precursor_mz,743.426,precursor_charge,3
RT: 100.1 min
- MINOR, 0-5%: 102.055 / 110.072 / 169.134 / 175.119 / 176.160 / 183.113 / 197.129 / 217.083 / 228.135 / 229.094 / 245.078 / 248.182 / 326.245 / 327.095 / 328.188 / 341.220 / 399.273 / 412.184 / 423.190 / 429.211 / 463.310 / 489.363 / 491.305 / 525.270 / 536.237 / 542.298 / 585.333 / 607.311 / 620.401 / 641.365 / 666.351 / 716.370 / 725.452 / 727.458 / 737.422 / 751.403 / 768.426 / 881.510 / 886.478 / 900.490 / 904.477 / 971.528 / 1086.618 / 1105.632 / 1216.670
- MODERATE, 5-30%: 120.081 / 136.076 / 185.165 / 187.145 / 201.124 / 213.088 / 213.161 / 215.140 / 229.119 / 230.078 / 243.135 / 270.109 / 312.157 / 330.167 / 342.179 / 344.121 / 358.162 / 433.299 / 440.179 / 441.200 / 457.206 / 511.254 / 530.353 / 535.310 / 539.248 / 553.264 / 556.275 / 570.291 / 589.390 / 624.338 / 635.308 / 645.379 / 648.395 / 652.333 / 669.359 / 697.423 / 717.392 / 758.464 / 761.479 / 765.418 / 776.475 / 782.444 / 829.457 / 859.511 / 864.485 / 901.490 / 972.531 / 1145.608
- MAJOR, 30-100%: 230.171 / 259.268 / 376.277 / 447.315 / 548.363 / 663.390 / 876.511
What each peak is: Imm-E at 102.055, a2 at 185.165, LT-CO internal at 187.145, LT-H2O internal at 197.129, ID-CO internal at 201.124, b2 at 213.161, LT internal at 215.140, DT internal at 217.083, NI internal at 228.135, NN internal at 229.094, ID internal at 229.119, DN internal at 230.078, cleaved tag at 230.171, LE internal at 243.135, ED internal at 245.078, DLT-H2O internal at 312.157, IIV internal at 326.245, b3 at 328.188, DLT internal at 330.167, NII internal at 341.220, NNI internal at 342.179, DNN internal at 344.121, LED internal at 358.162, y1 at 376.277, y2 at 447.315, IDNN internal at 457.206, y3-H2O at 530.353, b5-NH3 at 539.248, y3 at 548.363, b5 at 556.275, a6 at 641.365, y4-H2O at 645.379, b6-NH3 at 652.333, y4 at 663.390, b6 at 669.359, p-H2O^3+ at 737.422, y5-H2O at 758.464, b7-NH3 at 765.418, y5 at 776.475, b7 at 782.444, y6-H2O at 859.511, b8-NH3 at 864.485, b8 at 881.510, y8 at 1105.632, y9-H2O at 1216.670
Ranked matches: {"VIDNNIIVLEDLTLDTAK[TMT6plex]": "very high"}
Molecular formula: C96[13C]4H171N22[15N]O33
Cleavages seen: 12 of 17
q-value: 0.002
Observed mass: 2227.256 Da

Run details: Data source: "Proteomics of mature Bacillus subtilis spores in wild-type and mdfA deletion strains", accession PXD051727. Organism: Bacillus subtilis PY79. Sample details: strain: PY79; material: mature spores; extract: high pH reversed-phase peptide fraction; fraction: 3. Proteolytic enzyme: trypsin. Note that the instrument was Orbitrap Fusion.